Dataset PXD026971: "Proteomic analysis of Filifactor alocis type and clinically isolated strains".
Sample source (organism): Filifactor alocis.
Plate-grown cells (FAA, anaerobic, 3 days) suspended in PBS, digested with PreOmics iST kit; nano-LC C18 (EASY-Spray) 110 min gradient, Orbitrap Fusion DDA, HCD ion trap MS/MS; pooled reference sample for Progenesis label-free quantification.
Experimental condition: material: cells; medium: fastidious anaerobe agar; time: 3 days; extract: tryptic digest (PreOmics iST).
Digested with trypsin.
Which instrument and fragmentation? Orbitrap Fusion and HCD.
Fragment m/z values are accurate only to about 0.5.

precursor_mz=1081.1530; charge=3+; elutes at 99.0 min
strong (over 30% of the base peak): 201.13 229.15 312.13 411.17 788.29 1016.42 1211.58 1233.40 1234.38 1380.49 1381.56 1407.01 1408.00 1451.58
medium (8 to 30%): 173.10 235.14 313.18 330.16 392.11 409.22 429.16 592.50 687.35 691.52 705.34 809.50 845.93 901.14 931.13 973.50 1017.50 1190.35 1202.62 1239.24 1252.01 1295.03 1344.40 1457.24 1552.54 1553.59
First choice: DITVYLDFHDGNNNATAFGC[+57.0215]DLTYDYVK (99%)
Modified residues: carbamidomethylation on C20
Chemical formula: C144H205N35O49S
Mass error: +0.8 ppm
Cleavages seen: 12 of 27
Protein match: Arginine biosynthesis bifunctional protein ArgJ (argJ, D6GTX8)
Protein positions: 374-401
Protein's organism: Filifactor alocis
Order not fixed by the main ion series: D1-I2, Y5-L6, F8-A15, G19-C20, D21-L22, T23-D25, Y26-K28
Peak assignments: 201.13 -> a2 | 229.15 -> b2 | 312.13 -> b3-H2O | 330.16 -> b3 | 392.11 -> y3-NH3 | 409.22 -> y3 | 411.17 -> b4-H2O | 429.16 -> b4 | 687.35 -> y5 or b6-H2O | 705.34 -> b6 | 788.29 -> y6 | 931.13 -> b17++ | 1016.42 -> y8 | 1017.50 -> y8 isotope | 1202.62 -> y21-H2O++ | 1211.58 -> y21++ | 1233.40 -> y10 | 1234.38 -> y10 isotope | 1380.49 -> y11 | 1381.56 -> y11 isotope | 1407.01 -> y24++ | 1408.00 -> b25-H2O++ | 1451.58 -> y12 | 1552.54 -> y13